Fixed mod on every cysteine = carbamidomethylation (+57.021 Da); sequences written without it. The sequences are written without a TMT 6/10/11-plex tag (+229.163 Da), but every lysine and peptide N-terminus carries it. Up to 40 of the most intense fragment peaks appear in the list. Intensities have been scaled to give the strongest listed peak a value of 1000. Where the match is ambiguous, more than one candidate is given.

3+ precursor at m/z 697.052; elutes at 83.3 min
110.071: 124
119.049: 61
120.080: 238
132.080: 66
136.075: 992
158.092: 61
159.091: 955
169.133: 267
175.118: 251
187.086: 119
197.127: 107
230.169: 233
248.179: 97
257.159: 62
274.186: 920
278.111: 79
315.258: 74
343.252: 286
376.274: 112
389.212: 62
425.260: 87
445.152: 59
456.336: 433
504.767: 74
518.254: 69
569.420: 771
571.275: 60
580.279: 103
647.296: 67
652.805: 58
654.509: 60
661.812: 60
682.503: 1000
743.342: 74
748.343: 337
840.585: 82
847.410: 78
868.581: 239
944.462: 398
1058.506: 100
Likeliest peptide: LILLWYNPVTEEDVR (99%)
Modifications: only the fixed ones; Calculated monoisotopic mass: 2088.1458 Da; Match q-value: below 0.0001; Order taken from the database: none
Assignments: 136.075 immonium Y, 158.092 y1-NH3, 159.091 immonium W, 169.133 internal PV-CO, 175.118 y1, 197.127 internal PV, 230.169 tag ion, 257.159 y2-NH3, 274.186 y2, 278.111 internal YN, 315.258 a1, 343.252 b1, 389.212 y3, 456.336 b2, 518.254 y4, 569.420 b3, 647.296 y5, 654.509 a4, 682.503 b4, 748.343 y6, 840.585 a5, 847.410 y7, 868.581 b5, 944.462 y8, 1058.506 y9

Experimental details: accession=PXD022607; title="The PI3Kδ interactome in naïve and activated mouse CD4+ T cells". The sample was prepared from Mus musculus. The proteins underwent trypsin digestion. Spectra from Q Exactive Plus, fragmentation method HCD.